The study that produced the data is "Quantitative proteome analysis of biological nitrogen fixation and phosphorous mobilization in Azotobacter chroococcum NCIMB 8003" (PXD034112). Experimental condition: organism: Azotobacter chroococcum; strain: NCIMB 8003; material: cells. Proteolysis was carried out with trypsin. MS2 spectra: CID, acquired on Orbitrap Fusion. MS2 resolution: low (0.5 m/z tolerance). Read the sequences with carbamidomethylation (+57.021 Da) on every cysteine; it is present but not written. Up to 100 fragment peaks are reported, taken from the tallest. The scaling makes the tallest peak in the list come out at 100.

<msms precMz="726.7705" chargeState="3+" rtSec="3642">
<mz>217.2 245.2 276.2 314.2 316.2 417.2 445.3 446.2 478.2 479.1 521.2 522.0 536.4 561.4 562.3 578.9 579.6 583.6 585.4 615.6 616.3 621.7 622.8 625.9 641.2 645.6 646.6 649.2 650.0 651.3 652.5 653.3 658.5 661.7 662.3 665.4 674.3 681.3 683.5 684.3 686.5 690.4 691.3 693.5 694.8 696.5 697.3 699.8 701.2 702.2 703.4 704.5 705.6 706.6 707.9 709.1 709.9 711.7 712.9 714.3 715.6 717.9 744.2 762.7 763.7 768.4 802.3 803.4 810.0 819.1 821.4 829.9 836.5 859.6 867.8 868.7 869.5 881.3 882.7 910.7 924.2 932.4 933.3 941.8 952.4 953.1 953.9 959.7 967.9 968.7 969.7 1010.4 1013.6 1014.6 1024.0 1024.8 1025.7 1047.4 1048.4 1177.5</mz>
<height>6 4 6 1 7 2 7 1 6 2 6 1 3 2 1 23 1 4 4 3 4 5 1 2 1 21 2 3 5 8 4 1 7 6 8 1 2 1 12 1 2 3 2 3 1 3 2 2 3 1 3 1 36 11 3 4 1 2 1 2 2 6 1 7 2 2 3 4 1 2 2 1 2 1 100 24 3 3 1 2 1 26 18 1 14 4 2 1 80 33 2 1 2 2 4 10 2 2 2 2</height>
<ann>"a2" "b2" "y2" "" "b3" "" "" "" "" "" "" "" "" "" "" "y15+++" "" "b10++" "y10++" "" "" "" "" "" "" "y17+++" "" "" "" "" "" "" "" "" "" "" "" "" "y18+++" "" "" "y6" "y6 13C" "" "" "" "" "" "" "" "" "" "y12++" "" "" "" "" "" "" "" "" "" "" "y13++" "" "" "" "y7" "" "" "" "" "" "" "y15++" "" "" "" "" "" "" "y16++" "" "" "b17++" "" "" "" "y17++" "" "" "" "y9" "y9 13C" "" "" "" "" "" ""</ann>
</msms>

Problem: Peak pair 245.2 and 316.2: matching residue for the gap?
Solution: The gap is 71.0, which matches alanine (A), residue mass 71.0.

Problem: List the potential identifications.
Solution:
* MLAEPLLIKRPLLEVGETR | 0.99

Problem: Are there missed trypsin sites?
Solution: 1, located after K9.

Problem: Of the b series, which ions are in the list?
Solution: b2, b3, b10 and b17.

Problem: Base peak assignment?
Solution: At m/z 867.8 the ion is y15++, which denotes the last 15 residues (PLLIKRPLLEVGETR), charge 2+.

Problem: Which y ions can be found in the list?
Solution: y2, y6, y7, y9, y10, y12, y13, y15, y16, y17 and y18.